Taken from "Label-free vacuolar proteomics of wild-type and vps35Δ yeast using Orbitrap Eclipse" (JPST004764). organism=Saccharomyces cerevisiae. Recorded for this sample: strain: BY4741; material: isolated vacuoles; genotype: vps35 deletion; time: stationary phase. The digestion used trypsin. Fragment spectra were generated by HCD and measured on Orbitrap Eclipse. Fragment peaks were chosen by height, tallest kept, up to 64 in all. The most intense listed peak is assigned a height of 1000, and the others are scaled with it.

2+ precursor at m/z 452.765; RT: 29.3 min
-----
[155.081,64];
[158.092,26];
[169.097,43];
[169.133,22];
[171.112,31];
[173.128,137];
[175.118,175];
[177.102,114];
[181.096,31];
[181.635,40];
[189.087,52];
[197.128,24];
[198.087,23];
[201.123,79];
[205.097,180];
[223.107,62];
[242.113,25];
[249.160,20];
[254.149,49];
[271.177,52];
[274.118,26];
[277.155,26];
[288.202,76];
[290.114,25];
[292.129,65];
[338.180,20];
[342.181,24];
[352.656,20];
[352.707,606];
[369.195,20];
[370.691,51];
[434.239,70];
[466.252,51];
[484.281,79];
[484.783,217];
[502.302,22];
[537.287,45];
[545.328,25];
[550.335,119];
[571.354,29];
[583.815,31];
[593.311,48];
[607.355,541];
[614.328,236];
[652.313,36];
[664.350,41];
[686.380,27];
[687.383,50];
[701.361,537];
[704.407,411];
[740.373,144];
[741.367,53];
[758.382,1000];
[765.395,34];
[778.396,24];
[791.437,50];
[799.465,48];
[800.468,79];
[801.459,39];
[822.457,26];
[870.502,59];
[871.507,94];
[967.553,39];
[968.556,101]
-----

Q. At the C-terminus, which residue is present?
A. Arginine (R)

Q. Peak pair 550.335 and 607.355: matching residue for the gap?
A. Subtraction gives 57.020, which matches the residue mass of glycine (G) (57.021).

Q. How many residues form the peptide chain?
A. Residue count: 8.

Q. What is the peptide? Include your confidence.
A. LSPGVYLR - 99%

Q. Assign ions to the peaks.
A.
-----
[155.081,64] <?>;
[158.092,26] <y1-NH3+>;
[169.097,43] <?>;
[169.133,22] <?>;
[171.112,31] <?>;
[173.128,137] <a2+>;
[175.118,175] <y1+>;
[177.102,114] <?>;
[181.096,31] <?>;
[181.635,40] <?>;
[189.087,52] <?>;
[197.128,24] <?>;
[198.087,23] <?>;
[201.123,79] <b2+>;
[205.097,180] <?>;
[223.107,62] <?>;
[242.113,25] <internal SPG>;
[249.160,20] <?>;
[254.149,49] <internal PGV>;
[271.177,52] <y2-NH3+>;
[274.118,26] <?>;
[277.155,26] <?>;
[288.202,76] <y2+>;
[290.114,25] <?>;
[292.129,65] <?>;
[338.180,20] <?>;
[342.181,24] <?>;
[352.656,20] <?>;
[352.707,606] <y6++>;
[369.195,20] <?>;
[370.691,51] <?>;
[434.239,70] <y3-NH3+>;
[466.252,51] <?>;
[484.281,79] <?>;
[484.783,217] <?>;
[502.302,22] <?>;
[537.287,45] <?>;
[545.328,25] <?>;
[550.335,119] <y4+>;
[571.354,29] <?>;
[583.815,31] <?>;
[593.311,48] <?>;
[607.355,541] <y5+>;
[614.328,236] <?>;
[652.313,36] <?>;
[664.350,41] <?>;
[686.380,27] <?>;
[687.383,50] <y6-NH3+>;
[701.361,537] <?>;
[704.407,411] <y6+>;
[740.373,144] <?>;
[741.367,53] <?>;
[758.382,1000] <?>;
[765.395,34] <?>;
[778.396,24] <?>;
[791.437,50] <y7+>;
[799.465,48] <?>;
[800.468,79] <?>;
[801.459,39] <?>;
[822.457,26] <?>;
[870.502,59] <?>;
[871.507,94] <?>;
[967.553,39] <?>;
[968.556,101] <?>
-----
Apparently also in the isolation window: FGSYYLR (2+, m/z 453.23): b2+ 205.097, b3+ 292.129, y4+ 614.328, y5+ 701.361, y6+ 758.382